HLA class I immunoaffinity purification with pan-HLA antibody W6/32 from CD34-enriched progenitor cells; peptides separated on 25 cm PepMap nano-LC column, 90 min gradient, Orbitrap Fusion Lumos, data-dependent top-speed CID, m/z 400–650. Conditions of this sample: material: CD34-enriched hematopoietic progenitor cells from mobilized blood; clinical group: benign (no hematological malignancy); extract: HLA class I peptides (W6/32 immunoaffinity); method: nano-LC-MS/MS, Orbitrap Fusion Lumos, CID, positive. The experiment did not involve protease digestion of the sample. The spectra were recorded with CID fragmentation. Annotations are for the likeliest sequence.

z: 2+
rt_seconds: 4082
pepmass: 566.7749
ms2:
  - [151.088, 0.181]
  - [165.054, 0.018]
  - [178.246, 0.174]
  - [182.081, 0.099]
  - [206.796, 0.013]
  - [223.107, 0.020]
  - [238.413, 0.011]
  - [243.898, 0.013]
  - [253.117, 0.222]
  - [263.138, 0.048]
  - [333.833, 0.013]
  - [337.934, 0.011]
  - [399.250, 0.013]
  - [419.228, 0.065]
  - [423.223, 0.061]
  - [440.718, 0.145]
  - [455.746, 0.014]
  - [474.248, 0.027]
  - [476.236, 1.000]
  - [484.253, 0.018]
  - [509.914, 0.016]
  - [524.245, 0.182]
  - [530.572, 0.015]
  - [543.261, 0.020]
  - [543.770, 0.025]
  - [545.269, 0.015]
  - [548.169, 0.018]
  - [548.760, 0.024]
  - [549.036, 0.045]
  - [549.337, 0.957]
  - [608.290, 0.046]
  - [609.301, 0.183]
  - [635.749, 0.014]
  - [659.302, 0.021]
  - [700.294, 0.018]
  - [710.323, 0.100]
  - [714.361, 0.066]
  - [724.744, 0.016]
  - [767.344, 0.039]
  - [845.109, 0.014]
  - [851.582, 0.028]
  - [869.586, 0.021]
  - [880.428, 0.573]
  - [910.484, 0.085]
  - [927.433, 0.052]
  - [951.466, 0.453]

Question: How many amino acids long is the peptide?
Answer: The peptide has 10 residues.

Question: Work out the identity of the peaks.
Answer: {"182.081": "y1+ +Y", "253.117": "y2+ +A", "423.223": "y4+ +GL", "609.301": "y5+ +W", "524.245": "b5+", "710.323": "b6+ +W", "767.344": "b7+ +G", "880.428": "b8+ +L", "440.718": "b8++", "951.466": "b9+ +A", "476.236": "b9++"}

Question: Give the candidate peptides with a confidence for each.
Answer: HTDAVWGLAY
Assignment confidence: confident

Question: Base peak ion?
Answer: The identity of the m/z 476.236 peak is b9++: the first 9 residues (HTDAVWGLA), charge 2+.